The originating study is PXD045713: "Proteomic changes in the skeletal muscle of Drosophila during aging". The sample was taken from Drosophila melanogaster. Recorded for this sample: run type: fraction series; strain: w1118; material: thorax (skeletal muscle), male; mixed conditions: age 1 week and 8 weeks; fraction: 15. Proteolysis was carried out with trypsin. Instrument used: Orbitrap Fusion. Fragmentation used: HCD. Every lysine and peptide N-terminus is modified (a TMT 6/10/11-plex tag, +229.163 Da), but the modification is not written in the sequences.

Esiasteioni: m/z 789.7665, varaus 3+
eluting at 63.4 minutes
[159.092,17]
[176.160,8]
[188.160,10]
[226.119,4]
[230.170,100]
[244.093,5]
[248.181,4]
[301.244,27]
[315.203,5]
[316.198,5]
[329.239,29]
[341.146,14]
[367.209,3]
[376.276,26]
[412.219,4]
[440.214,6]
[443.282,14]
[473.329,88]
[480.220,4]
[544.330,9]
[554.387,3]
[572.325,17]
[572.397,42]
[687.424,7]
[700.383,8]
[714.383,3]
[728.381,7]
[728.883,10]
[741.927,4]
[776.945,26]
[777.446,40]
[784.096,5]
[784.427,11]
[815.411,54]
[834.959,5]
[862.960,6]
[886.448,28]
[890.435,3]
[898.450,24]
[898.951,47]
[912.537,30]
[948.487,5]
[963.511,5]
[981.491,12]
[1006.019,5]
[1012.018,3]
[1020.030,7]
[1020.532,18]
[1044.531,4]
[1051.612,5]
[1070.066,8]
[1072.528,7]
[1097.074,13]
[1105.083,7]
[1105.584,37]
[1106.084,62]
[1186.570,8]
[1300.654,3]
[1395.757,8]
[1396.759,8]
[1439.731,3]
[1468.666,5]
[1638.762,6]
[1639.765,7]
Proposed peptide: VNEQDAWNLRPQDVPK 0.99
Modifications: only the fixed ones
Formula: C99[13C]8H169N27[15N]2O31
Matched intensity: 72%
Backbone bonds with an ion: 13 of 15
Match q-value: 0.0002
Protein's organism: Drosophila melanogaster
Precursor neutral mass: 2366.278 Da
Ion assignments: 159.09: Imm-W; 226.12: internal-PQ; 230.17: tag ion; 244.09: internal-NE; 301.24: a1+; 329.24: b1+; 341.15: internal-PQD; 376.28: y1+; 440.21: internal-PQDV; 443.28: b2+; 473.33: y2+; 544.33: a3+; 554.39: y3-H2O+; 572.33: b3+; 572.40: y3+; 687.42: y4+; 700.38: b4+; 728.38: b10++; 728.88: b10++ iso1; 776.95: y11++; 777.45: y11++ iso1; 784.10: prec-NH3+++; 784.43: prec-NH3+++ iso1; 815.41: b5+; 886.45: b6+; 898.45: b13++; 898.95: b13++ iso1; 912.54: y6+; 1020.03: y15++; 1044.53: a7+; 1051.61: y7-NH3+; 1072.53: b7+; 1186.57: b8+